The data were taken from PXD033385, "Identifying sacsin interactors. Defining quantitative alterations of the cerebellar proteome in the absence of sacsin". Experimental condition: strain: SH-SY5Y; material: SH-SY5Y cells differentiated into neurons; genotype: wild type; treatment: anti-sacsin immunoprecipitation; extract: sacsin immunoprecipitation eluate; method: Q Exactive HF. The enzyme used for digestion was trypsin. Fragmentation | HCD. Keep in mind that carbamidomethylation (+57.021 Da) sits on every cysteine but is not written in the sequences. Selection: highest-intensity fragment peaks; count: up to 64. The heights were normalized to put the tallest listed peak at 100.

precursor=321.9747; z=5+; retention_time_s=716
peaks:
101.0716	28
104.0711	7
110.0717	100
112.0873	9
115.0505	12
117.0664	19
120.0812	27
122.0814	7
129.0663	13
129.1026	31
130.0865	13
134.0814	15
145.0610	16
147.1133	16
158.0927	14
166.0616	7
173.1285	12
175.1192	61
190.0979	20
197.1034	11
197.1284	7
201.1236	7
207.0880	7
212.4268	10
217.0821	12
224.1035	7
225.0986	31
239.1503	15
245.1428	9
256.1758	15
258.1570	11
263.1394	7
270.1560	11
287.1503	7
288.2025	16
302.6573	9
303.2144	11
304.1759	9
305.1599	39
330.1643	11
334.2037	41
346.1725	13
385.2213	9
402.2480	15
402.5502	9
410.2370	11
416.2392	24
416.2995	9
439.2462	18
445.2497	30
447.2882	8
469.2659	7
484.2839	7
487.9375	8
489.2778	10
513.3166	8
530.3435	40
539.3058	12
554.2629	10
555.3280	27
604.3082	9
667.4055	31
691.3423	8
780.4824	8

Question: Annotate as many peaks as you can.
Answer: 147.1133 [y1]; 303.2144 [y2]; 416.2995 [y3]; 530.3435 [y4]; 667.4055 [y5]; 334.2037 [y5++]; 780.4824 [y6]; 447.2882 [y7++]; 555.3280 [y9++]; 416.2392 [y10+++]; 445.2497 [y11+++]; 487.9375 [y13+++]; 145.0610 [b2]; 129.1026 [y1-H2O]; 130.0865 [y1-NH3]; 513.3166 [y4-NH3]; 117.0664 [a2]; 330.1643 [SEL internal]; 110.0717 [immonium H]; 112.0873 [immonium R-NH3]

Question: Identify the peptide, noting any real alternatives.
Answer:
1. SGGASHSELIHNLRK, 99%

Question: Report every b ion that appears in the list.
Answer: b2.

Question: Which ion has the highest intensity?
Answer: The ion observed at m/z 110.0717 is immonium H. It represents the immonium ion of histidine.

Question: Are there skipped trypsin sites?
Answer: Yes, 1; the enzyme did not cut after R14.

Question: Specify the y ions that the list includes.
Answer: y1, y2, y3, y4, y5, y6, y7, y9, y10, y11 and y13.